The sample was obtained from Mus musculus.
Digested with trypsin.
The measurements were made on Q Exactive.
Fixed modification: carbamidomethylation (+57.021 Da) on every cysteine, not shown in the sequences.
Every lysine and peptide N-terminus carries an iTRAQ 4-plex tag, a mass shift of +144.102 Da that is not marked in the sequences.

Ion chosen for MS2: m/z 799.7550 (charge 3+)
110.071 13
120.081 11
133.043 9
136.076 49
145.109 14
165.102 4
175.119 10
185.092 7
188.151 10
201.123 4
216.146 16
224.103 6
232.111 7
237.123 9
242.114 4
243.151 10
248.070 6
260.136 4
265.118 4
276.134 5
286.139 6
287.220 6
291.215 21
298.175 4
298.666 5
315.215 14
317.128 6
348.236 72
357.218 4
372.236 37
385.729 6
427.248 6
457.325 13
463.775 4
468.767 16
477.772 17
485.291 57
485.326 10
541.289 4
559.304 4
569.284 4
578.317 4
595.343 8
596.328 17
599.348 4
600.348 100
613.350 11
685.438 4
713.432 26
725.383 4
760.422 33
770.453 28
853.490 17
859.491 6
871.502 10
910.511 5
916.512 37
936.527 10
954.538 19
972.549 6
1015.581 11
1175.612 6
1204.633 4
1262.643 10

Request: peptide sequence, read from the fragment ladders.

The uncharged mass of the precursor at m/z 799.7550 (3+) is 2396.243 Da.

y series | from C-terminus | start H2O + H+ (19.018):
y1 291.215: +272.197 = K(+144.10)
y2 348.236: +57.021 = G
y3 485.291: +137.055 = H
y4 613.350: +128.059 = Q
y5 760.422: +147.072 = F
y6 859.491: +99.069 = V
y7 916.512: +57.021 = G
y8 1015.581: +99.069 = V
y9 1175.612: +160.031 = C(+57.02)
y10 1262.643: +87.031 = S
Going from the last y ion to the whole peptide (MH+): 1134.61 = a gap (residues unknown)

Beginning at a proton (1.007), read the b ions from the N-terminus:
b1 216.146: +215.139 = A with the terminal +144.10
b2 315.215: +99.069 = V
b3 372.236: +57.021 = G
b5 600.348: +228.112 = a gap consistent with D + L/I, or E + V, or M + P
b6 713.432: +113.084 = L/I
b7 770.453: +57.021 = G
b8 871.502: +101.049 = T
b9 972.549: +101.047 = T

b 972.549 plus y 1262.643 differs from the neutral mass plus two protons by 163.07 = Y

Reading, N- to C-terminus: AVG{228.112}LGTTYSCVGVFQHGK (unresolved stretches are given as masses). I and L are not distinguished.

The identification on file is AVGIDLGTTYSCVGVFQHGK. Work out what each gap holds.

- ID: calculated 228.111, observed 228.112
Calculated mass 2396.240 Da; observed 2396.243 Da.

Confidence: 99%
Marked peaks: 110.071 imm H | 120.081 imm F | 133.043 imm C(cam) | 136.076 imm Y | 145.109 whole tag | 188.151 a1+ | 216.146 b1+ | 237.123 internal TY-CO | 243.151 y3++ | 248.070 internal SC | 265.118 internal TY | 276.134 internal FQ | 286.139 internal GID | 287.220 a2+ | 291.215 y1+ | 298.666 y4-NH3++ | 315.215 b2+ | 317.128 internal CVG | 348.236 y2+ | 372.236 b3+ | 485.291 y3+ | 595.343 y4-H2O+ | 596.328 y4-NH3+ | 600.348 b5+ | 613.350 y4+ | 685.438 a6+ | 713.432 b6+ | 760.422 y5+ | 770.453 b7+ | 853.490 b8-H2O+ | 859.491 y6+ | 871.502 b8+ | 916.512 y7+ | 954.538 b9-H2O+ | 972.549 b9+ | 1015.581 y8+ | 1175.612 y9+ | 1204.633 b11-H2O+ | 1262.643 y10+